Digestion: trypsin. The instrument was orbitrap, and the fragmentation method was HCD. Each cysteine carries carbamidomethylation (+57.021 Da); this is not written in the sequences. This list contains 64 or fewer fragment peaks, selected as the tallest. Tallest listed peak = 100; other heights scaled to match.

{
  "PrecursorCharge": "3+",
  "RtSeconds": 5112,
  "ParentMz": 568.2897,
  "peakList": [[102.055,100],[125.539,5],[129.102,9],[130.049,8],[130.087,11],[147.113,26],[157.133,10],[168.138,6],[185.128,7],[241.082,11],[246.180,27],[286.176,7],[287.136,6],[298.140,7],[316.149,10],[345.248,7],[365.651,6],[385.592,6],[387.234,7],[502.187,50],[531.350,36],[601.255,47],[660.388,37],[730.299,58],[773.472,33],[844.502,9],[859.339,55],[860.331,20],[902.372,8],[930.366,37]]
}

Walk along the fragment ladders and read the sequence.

Precursor: m/z 568.2897; charge: 3+; neutral mass: 1701.847 Da.

y series | from C-terminus | start H2O + H+ (19.018):
y1 147.113: +128.095 = K
y2 246.180: +99.067 = V
y3 345.248: +99.068 = V
y5 531.350: +186.102 = a gap, perhaps S + V
y6 660.388: +129.038 = E
y7 773.472: +113.084 = L/I
y8 844.502: +71.030 = A
Between the last y ion and the whole peptide (MH+): 858.35 = a gap, not read here

b ions in order from the N-terminus, measured from a proton (1.007):
b ion 502.187: +501.180 = a gap, not read here
b ion 601.255: +99.068 = V
b ion 730.299: +129.044 = E
b ion 859.339: +129.040 = E
b ion 930.366: +71.027 = A

Sequence with mass gaps: {501.180}VEEALE{186.102}VVK. Mass does not tell L from I, so L stands for either.

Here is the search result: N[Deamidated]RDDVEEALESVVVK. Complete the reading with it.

N[Deamidated]RDD accounts for the 501.180 gap (calc. 501.182).
SV accounts for the 186.102 gap (calc. 186.100).
Calculated mass 1701.842 Da; observed 1701.847 Da.

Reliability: high
Matched peaks:
147.113: y1
246.180: y2
345.248: y3
531.350: y5
660.388: y6
773.472: y7
844.502: y8
502.187: b4
601.255: b5
730.299: b6
365.651: b6++
859.339: b7
930.366: b8
129.102: y1-H2O
130.087: y1-NH3
157.133: AL-CO internal
185.128: AL internal
286.176: SVV internal
298.140: ESV-H2O internal
316.149: ESV internal
102.055: immonium E